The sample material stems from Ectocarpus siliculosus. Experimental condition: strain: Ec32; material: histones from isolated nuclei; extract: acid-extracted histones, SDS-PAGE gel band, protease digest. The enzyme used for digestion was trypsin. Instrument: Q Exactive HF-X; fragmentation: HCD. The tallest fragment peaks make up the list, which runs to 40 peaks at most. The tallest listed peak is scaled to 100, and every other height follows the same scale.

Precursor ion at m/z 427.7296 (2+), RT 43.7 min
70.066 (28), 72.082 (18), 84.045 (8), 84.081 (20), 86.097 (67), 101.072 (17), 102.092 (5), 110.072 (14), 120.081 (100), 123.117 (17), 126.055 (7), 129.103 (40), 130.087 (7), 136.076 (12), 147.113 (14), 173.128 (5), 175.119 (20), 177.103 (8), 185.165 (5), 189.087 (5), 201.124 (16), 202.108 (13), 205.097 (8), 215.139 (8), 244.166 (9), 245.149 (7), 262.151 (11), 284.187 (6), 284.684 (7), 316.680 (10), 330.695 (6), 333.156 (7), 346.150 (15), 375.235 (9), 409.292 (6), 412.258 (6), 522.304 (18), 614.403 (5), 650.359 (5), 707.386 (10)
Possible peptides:
1. FGQFISR	99%
Mods: none
Formula: C40H59N11O10
Error: +0.0 ppm
Share of listed intensity explained: 53%
Backbone bonds with an ion: 6 of 6
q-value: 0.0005
Organism: Ectocarpus siliculosus
Neutral mass: 853.445 Da
Residues the ladder does not order: none
Fragment annotation:
Imm-Q-NH3: 84.045
Imm-L/I: 86.097
Imm-Q: 101.072
Imm-F: 120.081
IS-CO internal: 173.128
y1: 175.119
a2: 177.103
IS internal: 201.124
b2: 205.097
y2: 262.151
y5-H2O^2: 316.680
b3: 333.156
y3: 375.235
y4: 522.304
y5: 650.359
y6: 707.386